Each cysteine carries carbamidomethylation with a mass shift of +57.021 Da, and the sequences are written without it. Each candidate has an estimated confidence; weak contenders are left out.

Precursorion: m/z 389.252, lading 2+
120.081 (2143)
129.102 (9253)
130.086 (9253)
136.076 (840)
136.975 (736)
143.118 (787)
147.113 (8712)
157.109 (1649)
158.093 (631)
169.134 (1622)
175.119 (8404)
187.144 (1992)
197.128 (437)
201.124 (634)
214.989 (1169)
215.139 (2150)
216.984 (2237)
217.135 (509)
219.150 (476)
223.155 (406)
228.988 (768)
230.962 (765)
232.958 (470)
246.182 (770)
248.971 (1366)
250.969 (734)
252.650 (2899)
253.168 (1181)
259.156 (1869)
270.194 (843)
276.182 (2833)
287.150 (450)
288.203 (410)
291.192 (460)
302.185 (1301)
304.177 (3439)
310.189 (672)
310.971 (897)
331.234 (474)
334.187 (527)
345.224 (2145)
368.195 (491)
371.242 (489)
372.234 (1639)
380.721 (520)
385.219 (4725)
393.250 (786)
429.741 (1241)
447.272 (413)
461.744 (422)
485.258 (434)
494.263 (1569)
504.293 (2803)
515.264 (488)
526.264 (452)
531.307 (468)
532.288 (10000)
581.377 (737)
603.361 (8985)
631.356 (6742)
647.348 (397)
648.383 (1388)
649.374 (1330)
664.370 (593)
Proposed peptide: PVHILAK
Reliability: 75%
Alternatives: something unlisted - 25%
Measured neutral mass: 776.489 Da
Fragment ions:
y1-H2O	129.102
y1-NH3	130.086
y1	147.113
a2	169.134
y5	581.377
y2-NH3	201.124
b3	334.187
y3	331.234
y5^2	291.192
b2	197.128
b4	447.272

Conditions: The digest was prepared with trypsin. Recorded with HCD fragmentation (instrument: Orbitrap Exploris 480).